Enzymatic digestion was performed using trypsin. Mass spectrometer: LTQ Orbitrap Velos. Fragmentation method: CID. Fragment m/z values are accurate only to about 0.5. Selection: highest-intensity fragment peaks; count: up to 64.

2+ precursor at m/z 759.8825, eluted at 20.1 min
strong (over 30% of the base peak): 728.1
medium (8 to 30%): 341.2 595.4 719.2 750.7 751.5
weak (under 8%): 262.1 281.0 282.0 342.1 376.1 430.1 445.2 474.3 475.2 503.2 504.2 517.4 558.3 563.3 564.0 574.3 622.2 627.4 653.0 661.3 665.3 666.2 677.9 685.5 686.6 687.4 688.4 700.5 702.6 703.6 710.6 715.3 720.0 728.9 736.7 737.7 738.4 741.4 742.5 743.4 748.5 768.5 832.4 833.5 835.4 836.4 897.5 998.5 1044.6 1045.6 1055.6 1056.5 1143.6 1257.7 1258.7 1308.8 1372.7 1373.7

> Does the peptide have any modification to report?
Yes. Modification entry: oxidation on M9.

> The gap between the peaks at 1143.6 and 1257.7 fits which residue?
The separation is 114.1, consistent with asparagine (N) at residue mass 114.0.

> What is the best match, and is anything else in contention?
ITDNSRPLM[Oxidation]VNDK, 0.99

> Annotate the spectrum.
595.4 [y10(2+)], 687.4 [b6], 688.4 [b6 isotope], 703.6 [y12(2+)], 750.7 [precursor-18(2+)], 832.4 [y7], 833.5 [y7 isotope], 897.5 [b8], 1044.6 [b9], 1045.6 [b9 isotope], 1143.6 [b10], 1257.7 [b11], 1258.7 [b11 isotope], 1372.7 [b12], 1373.7 [b12 isotope]

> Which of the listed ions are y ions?
y7, y10 and y12.

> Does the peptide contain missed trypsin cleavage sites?
None were missed.

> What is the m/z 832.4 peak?
m/z 832.4, ion y7, the last 7 residues (PLMVNDK), charge 1+.

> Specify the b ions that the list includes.
b6, b8, b9, b10, b11 and b12.